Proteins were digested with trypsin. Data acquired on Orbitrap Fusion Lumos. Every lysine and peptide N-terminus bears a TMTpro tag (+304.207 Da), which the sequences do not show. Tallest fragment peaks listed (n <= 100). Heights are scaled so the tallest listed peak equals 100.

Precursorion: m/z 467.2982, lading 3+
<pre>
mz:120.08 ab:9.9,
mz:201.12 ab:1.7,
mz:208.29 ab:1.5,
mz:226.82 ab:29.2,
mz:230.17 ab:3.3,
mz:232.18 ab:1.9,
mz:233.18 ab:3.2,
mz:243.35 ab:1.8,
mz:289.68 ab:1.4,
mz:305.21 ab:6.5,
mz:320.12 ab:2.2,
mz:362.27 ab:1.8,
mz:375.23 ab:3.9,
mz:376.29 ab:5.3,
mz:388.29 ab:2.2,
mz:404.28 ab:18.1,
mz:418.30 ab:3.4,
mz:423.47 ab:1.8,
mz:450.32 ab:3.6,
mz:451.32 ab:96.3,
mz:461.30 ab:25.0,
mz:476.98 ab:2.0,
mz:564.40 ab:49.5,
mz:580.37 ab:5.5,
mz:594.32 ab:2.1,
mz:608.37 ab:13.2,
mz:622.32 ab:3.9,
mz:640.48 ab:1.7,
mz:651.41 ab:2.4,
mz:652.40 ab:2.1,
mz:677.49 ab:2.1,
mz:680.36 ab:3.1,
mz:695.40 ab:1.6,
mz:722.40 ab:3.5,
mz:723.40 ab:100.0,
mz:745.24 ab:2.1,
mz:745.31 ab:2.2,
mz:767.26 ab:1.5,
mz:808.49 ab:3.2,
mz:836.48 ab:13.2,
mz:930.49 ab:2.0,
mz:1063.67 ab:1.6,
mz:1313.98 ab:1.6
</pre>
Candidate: VGFDILK [98%]
Chemical formula: C54[13C]14H112N10[15N]4O16 | Monoisotopic mass: 1398.8732 Da | Backbone bonds with an ion: 6 of 6 | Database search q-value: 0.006 | Observed mass: 1398.873 Da
Annotated peaks: b4 = 723.40; y1 = 451.32; y2 = 564.40; b2 = 461.30; b1 = 404.28; b5 = 836.48; b3 = 608.37; F immonium = 120.08; cleaved tag = 305.21; a3 = 580.37; a1 = 376.29; a5 = 808.49; internal-GFD = 320.12; y3 = 677.49; a4 = 695.40